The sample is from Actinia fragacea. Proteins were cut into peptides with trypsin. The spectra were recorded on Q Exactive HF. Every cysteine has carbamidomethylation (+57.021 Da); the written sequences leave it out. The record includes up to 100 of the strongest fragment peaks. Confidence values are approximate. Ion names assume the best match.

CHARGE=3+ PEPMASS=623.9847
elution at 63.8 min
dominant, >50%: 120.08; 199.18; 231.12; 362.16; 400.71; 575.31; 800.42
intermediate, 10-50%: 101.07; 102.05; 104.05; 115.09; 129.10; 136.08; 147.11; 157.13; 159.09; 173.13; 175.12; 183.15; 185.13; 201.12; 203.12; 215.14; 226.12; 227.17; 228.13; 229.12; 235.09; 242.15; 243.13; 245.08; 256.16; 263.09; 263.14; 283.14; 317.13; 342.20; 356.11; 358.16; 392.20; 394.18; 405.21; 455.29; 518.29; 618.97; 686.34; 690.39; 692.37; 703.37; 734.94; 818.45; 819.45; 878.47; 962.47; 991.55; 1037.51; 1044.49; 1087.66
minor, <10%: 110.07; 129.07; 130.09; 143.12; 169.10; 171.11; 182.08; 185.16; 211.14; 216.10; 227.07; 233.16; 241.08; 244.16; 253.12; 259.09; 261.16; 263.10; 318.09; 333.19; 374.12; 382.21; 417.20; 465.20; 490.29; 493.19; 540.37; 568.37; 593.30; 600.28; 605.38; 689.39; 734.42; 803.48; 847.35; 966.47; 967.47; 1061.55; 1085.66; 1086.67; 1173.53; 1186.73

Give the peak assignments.
575.31 = y5 | 800.42 = y7 | 400.71 = y7(2+) | 199.18 = a2 | 227.17 = b2 | 703.37 = y6 | 455.29 = b4 | 175.12 = y1 | 102.05 = imm E | 405.21 = y3 | 342.20 = internal LID | 392.20 = y7-NH3(2+) | 101.07 = imm Q | 518.29 = y4 | 686.34 = y6-NH3 | 358.16 = internal DIE | 1044.49 = y9 | 283.14 = internal PQG | 356.11 = internal EED-H2O | 1173.53 = y10 | 568.37 = b5 | 540.37 = a5 | 374.12 = internal EED

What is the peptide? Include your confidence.
1. LLIDIEEDEPQGITER (0.99)

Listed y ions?
y1, y3, y4, y5, y6, y7, y9 and y10.

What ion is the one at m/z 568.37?
For m/z 568.37, the assignment is b5: the first 5 residues (LLIDI), charge 1+.

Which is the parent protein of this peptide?
AP-1 complex subunit gamma (LOC116289305, A0A6P8HHK9, Actinia tenebrosa), residues 487 to 502.

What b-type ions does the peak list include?
b2, b4 and b5.